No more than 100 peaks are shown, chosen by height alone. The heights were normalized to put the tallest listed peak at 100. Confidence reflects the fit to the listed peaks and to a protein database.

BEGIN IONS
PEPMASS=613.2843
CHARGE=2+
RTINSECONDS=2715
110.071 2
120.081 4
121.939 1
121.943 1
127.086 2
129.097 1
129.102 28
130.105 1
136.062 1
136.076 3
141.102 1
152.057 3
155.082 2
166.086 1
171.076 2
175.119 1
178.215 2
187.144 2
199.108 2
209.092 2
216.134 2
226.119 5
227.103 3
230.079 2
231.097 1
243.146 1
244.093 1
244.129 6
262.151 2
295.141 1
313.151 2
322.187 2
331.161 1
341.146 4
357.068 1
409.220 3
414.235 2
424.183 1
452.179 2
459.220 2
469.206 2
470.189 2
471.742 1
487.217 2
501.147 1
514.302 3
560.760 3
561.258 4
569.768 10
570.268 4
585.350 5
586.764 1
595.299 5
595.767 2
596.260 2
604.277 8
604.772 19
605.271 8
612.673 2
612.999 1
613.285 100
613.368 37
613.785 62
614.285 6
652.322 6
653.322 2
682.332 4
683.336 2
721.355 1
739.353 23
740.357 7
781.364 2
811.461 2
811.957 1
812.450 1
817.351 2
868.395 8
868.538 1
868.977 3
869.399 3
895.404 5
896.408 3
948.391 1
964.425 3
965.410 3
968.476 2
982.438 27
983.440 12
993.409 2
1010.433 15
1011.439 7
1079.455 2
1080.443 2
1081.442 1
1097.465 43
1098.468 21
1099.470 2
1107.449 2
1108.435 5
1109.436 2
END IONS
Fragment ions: 262.151: y2 +RS; 409.220: y3 +F; 595.299: y4 +W; 682.332: y5 +S; 739.353: y6 +G; 868.395: y7 +E; 982.438: y8 +N; 1097.465: y9 +D; 244.129: b2 +KD; 487.217: b4 +NE; 817.351: b7 +GSW; 964.425: b8 +F; 560.760: b9²⁺ +R; 965.410: y8-NH3; 1079.455: y9-H2O; 1080.443: y9-NH3; 226.119: b2-H2O; 227.103: b2-NH3; 341.146: b3-NH3; 469.206: b4-H2O; 470.189: b4-NH3; 216.134: a2; 459.220: a4; 604.277: p-H2O²⁺; 604.772: p-NH3²⁺; 613.285: p²⁺; 230.079: internal DN; 244.093: internal NE; 120.081: immonium F; 561.258: b9²⁺+i; 605.271: p-NH3²⁺+i; 613.785: p²⁺+i; 614.285: p²⁺+2i; 683.336: y5+i; 740.357: y6+i; 869.399: y7+i; 983.440: y8+i; 1081.442: y9-NH3+i; 1098.468: y9+i; 1099.470: y9+2i
Ranked matches: {"KDNEGSWFRS": "99%"}
Formula: C53H76N16O18
Calculated monoisotopic mass: 1224.5523 Da
Precursor error: +1.4 ppm
Matched intensity: 67%
Order not fixed by the main ion series: none

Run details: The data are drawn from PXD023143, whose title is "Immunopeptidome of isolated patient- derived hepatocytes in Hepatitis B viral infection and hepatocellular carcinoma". Sample origin: Homo sapiens. Take into account that no protease digestion was applied to these peptides. Spectra were recorded on Orbitrap Fusion Lumos using HCD fragmentation.